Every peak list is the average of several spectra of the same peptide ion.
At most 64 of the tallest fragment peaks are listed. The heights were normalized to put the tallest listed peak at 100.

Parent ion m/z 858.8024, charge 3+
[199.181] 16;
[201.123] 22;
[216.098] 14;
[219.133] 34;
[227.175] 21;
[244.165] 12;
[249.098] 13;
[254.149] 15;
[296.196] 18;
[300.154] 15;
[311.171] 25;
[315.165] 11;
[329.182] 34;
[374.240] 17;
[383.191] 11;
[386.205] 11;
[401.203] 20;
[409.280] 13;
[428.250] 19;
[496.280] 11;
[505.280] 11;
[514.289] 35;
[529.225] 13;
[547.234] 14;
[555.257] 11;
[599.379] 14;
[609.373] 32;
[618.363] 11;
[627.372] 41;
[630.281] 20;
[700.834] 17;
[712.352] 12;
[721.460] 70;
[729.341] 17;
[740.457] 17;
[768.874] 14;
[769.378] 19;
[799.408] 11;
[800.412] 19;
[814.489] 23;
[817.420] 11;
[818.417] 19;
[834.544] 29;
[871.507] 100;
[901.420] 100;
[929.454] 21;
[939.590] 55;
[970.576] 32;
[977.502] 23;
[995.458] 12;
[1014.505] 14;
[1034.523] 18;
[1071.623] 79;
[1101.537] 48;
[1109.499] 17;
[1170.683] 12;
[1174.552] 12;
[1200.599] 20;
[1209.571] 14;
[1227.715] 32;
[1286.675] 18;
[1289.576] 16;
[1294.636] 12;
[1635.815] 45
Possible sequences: {"ISQVPTHDVGPYQNVPSKPVVILS": "90%"}
Mods: none
Molecular formula: C117H188N30O35
Intensity explained: 27%
Source protein: Peptidyl-prolyl cis-trans isomerase A (ppiA, P0AFL3)
Taxon: Escherichia coli
Peak assignments: y9 at 939.590; b15 at 1635.815; y2 at 219.133; b3 at 329.182; b3-H2O at 311.171; b9 at 977.502; b2 at 201.123; b4 at 428.250; b14++ M+1 at 769.378; b15++ at 818.417; PVV internal at 296.196; b10 at 1034.523; VGP internal at 254.149; b14++ at 768.874; b19-NH3++ at 1014.505; PVVI internal at 409.280; b12 at 1294.636; SQV internal at 315.165

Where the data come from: The sample analysed here came from Escherichia coli. The technique used to fragment the peptides was HCD.